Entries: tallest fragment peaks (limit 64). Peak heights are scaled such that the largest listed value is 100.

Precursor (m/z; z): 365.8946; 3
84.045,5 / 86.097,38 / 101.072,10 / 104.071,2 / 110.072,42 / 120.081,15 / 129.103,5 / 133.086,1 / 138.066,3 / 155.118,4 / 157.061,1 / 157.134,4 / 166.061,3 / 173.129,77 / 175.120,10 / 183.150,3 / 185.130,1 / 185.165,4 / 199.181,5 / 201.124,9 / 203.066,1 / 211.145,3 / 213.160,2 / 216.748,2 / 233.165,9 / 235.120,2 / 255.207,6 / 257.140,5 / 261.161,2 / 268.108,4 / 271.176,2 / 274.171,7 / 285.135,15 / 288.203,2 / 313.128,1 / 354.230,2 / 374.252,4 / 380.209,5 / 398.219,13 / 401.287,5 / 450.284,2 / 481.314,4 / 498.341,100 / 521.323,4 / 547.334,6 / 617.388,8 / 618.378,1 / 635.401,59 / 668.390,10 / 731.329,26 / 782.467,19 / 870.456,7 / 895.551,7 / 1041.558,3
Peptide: TVIFHPLLR
Match confidence: very high, 99%
Alternative assignments: none
PTMs: none
Formula: C53H86N14O11
Explained intensity: 76%
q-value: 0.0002
Protein's organism: Homo sapiens
Marked peaks: y1+ = 175.120; y2+ = 288.203; y3+ = 401.287; y4+ = 498.341; y5+ = 635.401; y6+ = 782.467; y7+ = 895.551; b2+ = 201.124; y2-NH3+ = 271.176; y4-NH3+ = 481.314; y5-NH3+ = 618.378; a2+ = 173.129; int. PL-CO = 183.150; int. VI-CO = 185.165; int. PL = 211.145; int. VI = 213.160; int. IF-CO = 233.165; int. HP = 235.120; int. FH-CO = 257.140; int. IF = 261.161; int. FH = 285.135; int. IFH = 398.219; L/I immonium = 86.097; H immonium = 110.072; F immonium = 120.081

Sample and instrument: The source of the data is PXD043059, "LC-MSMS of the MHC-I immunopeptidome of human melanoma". The sample was taken from Homo sapiens. Conditions of this sample: extract: MHC class I immunoprecipitated peptides. The peptides were not produced by a protease digestion step. Instrument: orbitrap.